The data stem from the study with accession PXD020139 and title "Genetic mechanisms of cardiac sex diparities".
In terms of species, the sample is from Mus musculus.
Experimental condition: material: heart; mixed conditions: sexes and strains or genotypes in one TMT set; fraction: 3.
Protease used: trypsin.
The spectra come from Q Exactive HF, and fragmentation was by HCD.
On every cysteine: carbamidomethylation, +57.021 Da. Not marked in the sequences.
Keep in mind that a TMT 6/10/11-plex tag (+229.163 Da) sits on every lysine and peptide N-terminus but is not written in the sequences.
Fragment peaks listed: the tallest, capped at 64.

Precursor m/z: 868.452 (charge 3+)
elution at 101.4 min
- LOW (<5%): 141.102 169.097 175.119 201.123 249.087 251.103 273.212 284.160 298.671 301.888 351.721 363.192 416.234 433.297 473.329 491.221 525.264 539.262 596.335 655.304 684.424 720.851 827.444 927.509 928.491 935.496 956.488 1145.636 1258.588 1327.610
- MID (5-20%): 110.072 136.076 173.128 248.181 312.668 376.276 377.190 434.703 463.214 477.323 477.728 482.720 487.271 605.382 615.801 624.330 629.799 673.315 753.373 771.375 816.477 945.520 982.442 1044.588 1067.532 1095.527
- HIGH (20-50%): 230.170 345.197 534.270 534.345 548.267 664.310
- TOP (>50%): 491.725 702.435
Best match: N(deam)AAHEDGGIYSLTVENPAGTK
Confidence: confident, 99%
Modified residues: deamidation on N1
Formula: C107[13C]8H181N27[15N]2O39
Monoisotopic mass: 2602.3281 Da
Share of listed intensity explained: 86%
Cleavages seen: 20 of 20
Protein: Titin (Ttn, A2ASS6)
Residues: 19067-19087
Stretches of unproven order: none
Peak annotations:
376.276 y1
477.323 y2
534.345 y3
605.382 y4
702.435 y5
351.721 y5²⁺
816.477 y6
945.520 y7
1044.588 y8
1145.636 y9
345.197 b1
416.234 b2
487.271 b3
624.330 b4
312.668 b4²⁺
753.373 b5
377.190 b5²⁺
434.703 b6²⁺
463.214 b7²⁺
982.442 b8
491.725 b8²⁺
1095.527 b9
548.267 b9²⁺
1258.588 b10
629.799 b10²⁺
673.315 b11²⁺
684.424 y5-H2O
927.509 y7-H2O
928.491 y7-NH3
482.720 b8-H2O²⁺
539.262 b9-H2O²⁺
1327.610 b11-H2O
664.310 b11-H2O²⁺
720.851 b12-H2O²⁺
771.375 b13-H2O²⁺
596.335 a4
1067.532 a9
141.102 internal PA-CO
169.097 internal PA
173.128 internal SL-CO
201.123 internal SL
251.103 internal YS
110.072 H immonium
136.076 Y immonium
230.170 whole tag